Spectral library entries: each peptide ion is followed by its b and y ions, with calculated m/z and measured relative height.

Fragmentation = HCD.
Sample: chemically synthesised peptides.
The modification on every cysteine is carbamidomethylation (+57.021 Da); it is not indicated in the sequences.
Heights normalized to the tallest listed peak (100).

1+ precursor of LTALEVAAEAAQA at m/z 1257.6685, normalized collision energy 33
[215.139, 26] b2
[218.114, 22] y2
[286.176, 94] b3
[289.151, 16] y3
[360.188, 6] y4
[399.260, 51] b4
[528.303, 100] b5
[627.371, 71] b6
[698.408, 72] b7
[769.445, 62] b8
[898.488, 47] b9
[969.525, 17] b10
[1168.621, 4] b12

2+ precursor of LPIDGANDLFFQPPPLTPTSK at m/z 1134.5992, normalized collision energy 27
[147.113, 1] y1
[211.144, 1] b2
[234.145, 2] y2
[324.228, 1] b3
[335.193, 1] y3
[432.245, 31] y4
[533.293, 8] y5
[533.301, 8] y10++
[567.314, 3] b6
[646.377, 1] y6
[743.430, 5] y7
[796.384, 3] b8
[840.483, 12] y8
[909.468, 4] b9
[915.475, 1] y17++
[937.535, 100] y9
[1029.531, 1] y19++
[1056.536, 4] b10
[1065.594, 6] y10
[1078.057, 1] y20++
[1203.604, 3] b11
[1212.662, 10] y11
[1331.663, 10] b12
[1359.731, 9] y12
[1428.716, 1] b13
[1472.815, 3] y13
[1525.769, 1] b14
[1587.842, 2] y14
[1701.885, 1] y15

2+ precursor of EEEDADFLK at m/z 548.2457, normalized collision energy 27
[147.113, 55] y1
[259.092, 20] b2
[260.197, 25] y2
[407.265, 34] y3
[522.292, 58] y4
[593.329, 57] y5
[708.356, 100] y6
[837.399, 63] y7

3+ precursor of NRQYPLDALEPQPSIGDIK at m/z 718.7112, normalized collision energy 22
[147.113, 2] y1
[260.197, 5] y2
[271.151, 1] b2
[330.167, 2] b5++
[365.211, 4] y7++
[375.224, 1] y3
[386.709, 1] b6++
[399.210, 1] b3
[432.245, 5] y4
[444.222, 9] b7++
[477.766, 88] y9++
[479.741, 49] b8++
[536.283, 32] b9++
[542.288, 4] y10++
[545.329, 1] y5
[562.273, 15] b4
[598.830, 1] y11++
[600.804, 34] b10++
[632.361, 1] y6
[649.330, 1] b11++
[659.326, 1] b5
[713.360, 7] b12++
[729.414, 39] y7
[772.410, 4] b6
[796.930, 2] y15++
[857.473, 3] y8
[887.437, 9] b7
[954.525, 100] y9
[958.474, 27] b8
[1071.558, 12] b9
[1083.568, 12] y10
[1196.652, 2] y11
[1200.601, 44] b10
[1267.689, 1] y12
[1382.716, 1] y13
[1425.712, 2] b12

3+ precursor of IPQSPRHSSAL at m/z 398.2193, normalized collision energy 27
[132.102, 12] y1
[203.139, 4] y2
[211.144, 2] b2
[339.203, 1] b3
[408.727, 1] b7++
[427.728, 1] y8++
[452.243, 2] b8++
[491.757, 5] y9++
[495.759, 6] b9++
[514.262, 1] y5
[531.278, 16] b10++
[540.283, 100] y10++
[670.363, 1] y6
[767.416, 8] y7
[854.448, 18] y8
[982.506, 4] y9

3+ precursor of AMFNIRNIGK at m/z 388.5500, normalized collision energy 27
[147.113, 6] y1
[203.085, 5] b2
[204.134, 8] y2
[294.185, 1] y5++
[317.218, 1] y3
[350.153, 1] b3
[350.727, 2] y6++
[407.748, 9] y7++
[431.261, 1] y4
[481.283, 100] y8++
[546.803, 29] y9++
[587.362, 4] y5
[700.446, 5] y6
[814.489, 8] y7
[961.558, 1] y8

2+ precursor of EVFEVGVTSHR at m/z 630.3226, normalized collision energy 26
[175.119, 13] y1
[229.118, 24] b2
[376.187, 17] b3
[378.212, 6] y7++
[399.210, 10] y3
[500.258, 28] y4
[505.229, 26] b4
[516.267, 50] y9++
[599.326, 13] y5
[604.298, 13] b5
[656.347, 100] y6
[755.416, 44] y7
[884.458, 24] y8
[1031.527, 40] y9

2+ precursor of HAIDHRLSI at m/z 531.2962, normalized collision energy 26
[110.071, 34] imm. H
[209.103, 97] b2
[322.187, 19] b3
[422.233, 12] b7++
[437.214, 73] b4
[462.767, 23] y8++
[465.749, 10] b8++
[625.378, 97] y5
[740.405, 48] y6
[853.489, 100] y7
[924.526, 45] y8

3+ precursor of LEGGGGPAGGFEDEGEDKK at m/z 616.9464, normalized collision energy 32
[147.113, 7] y1
[243.134, 49] b2
[275.208, 27] y2
[288.653, 1] y5++
[300.155, 4] b3
[353.174, 1] y6++
[357.177, 1] b4
[390.235, 9] y3
[410.688, 1] y7++
[471.220, 4] b6
[475.209, 1] y8++
[519.277, 2] y4
[548.743, 2] y9++
[568.273, 1] b7
[576.299, 16] y5
[577.254, 2] y10++
[605.765, 14] y11++
[639.310, 1] b8
[641.283, 6] y12++
[689.810, 53] y13++
[696.331, 1] b9
[705.341, 18] y6
[718.320, 20] y14++
[746.831, 14] y15++
[753.353, 3] b10
[775.342, 13] y16++
[803.853, 100] y17++
[820.368, 17] y7
[868.374, 21] y18++
[900.421, 1] b11
[949.411, 15] y8
[1096.479, 9] y9
[1144.491, 1] b13
[1153.501, 18] y10
[1210.522, 37] y11
[1281.559, 8] y12
[1378.612, 6] y13
[1435.634, 1] y14